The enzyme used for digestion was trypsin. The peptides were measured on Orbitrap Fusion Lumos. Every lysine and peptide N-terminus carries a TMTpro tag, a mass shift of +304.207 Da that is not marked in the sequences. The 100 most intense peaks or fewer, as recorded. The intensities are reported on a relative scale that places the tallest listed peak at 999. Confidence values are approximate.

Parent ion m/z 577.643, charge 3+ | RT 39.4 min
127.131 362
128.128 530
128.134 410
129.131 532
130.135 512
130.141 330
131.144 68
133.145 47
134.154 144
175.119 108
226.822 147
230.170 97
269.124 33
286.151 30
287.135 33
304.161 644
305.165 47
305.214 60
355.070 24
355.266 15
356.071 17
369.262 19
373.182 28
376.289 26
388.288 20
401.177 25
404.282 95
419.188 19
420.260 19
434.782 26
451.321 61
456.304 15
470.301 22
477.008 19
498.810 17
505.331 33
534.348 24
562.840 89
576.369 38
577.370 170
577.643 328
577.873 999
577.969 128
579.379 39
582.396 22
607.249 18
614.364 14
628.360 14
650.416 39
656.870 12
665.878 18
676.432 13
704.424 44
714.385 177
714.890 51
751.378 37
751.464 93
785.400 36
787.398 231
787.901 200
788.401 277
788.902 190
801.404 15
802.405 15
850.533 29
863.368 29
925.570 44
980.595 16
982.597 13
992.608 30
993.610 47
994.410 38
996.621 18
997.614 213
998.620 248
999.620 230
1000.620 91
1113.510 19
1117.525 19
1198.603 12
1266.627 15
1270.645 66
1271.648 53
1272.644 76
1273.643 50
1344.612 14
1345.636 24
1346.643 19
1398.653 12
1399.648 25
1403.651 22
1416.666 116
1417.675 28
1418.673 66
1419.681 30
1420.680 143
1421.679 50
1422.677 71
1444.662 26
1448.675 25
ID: KMAGQMGN[+0.9840]ER 99%
Modifications: deamidation on N8 | Molecular formula: C59[13C]14H125N17[15N]4O22S2 | Calculated mass: 1729.9101 Da | Intensity explained: 48% | Bonds covered: 9 of 9 | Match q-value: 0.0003 | Residues whose order the peaks leave open: none
Peak annotations: 127.131 reporter ion, 128.128 reporter ion, 128.134 reporter ion, 129.131 reporter ion, 130.135 reporter ion, 130.141 reporter ion, 131.144 reporter ion, 133.145 reporter ion, 134.154 reporter ion, 175.119 y1, 286.151 y2-H2O, 287.135 y2-NH3, 304.161 y2, 305.165 y2 isotope, 305.214 whole tag, 369.262 b1 2+, 401.177 y3-H2O, 419.188 y3, 434.782 b2 2+, 470.301 b3 2+, 498.810 b4 2+, 562.840 b5 2+, 577.643 p 3+, 607.249 y5, 628.360 b6 2+, 656.870 b7 2+, 714.385 b8 2+, 714.890 b8 2+ isotope, 863.368 y8, 994.410 y9, 996.621 b4